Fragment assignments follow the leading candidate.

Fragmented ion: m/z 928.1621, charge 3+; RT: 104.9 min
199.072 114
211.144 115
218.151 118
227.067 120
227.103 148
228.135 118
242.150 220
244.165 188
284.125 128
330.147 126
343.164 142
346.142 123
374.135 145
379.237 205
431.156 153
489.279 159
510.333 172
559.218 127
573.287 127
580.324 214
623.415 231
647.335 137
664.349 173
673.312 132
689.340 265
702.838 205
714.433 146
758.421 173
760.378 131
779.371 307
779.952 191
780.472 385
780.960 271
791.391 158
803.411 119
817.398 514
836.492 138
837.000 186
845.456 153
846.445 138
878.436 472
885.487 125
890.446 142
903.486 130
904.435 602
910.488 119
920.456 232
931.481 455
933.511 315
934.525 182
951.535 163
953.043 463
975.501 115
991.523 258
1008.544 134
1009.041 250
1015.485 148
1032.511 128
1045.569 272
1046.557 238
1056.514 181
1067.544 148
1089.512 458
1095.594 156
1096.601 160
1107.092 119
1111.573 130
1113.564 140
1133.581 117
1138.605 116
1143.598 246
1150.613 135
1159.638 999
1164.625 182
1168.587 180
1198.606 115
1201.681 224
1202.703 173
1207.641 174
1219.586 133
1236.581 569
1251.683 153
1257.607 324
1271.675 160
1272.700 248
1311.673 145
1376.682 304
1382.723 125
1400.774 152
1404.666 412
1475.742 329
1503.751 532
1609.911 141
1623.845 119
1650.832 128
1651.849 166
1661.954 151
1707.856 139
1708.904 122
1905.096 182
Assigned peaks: 244.17 -> y4++ | 1159.64 -> y10 | 580.32 -> y10++ | 1272.70 -> y11 | 1400.77 -> y12 | 211.14 -> b2 | 510.33 -> b5 | 623.42 -> b6 | 1095.59 -> b10 | 1311.67 -> b12 | 1382.72 -> b13 | 1623.85 -> b15 | 1045.57 -> y9-NH3 | 1015.49 -> y18-NH3++ | 1164.63 -> b11-H2O | 1096.60 -> b10 isotope
Best hit: IPSLVILDDESEAQLPEFLADIVQK
Est. probability: 90%
Molecular formula: C126H204N28O42 | Mass error: -1.6 ppm | Observed mass: 2781.464 Da

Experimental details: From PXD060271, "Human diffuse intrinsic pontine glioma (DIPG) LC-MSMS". Biological source: Homo sapiens. Enzymatic digestion was performed using trypsin. How were the spectra acquired? On Q Exactive HF, using HCD.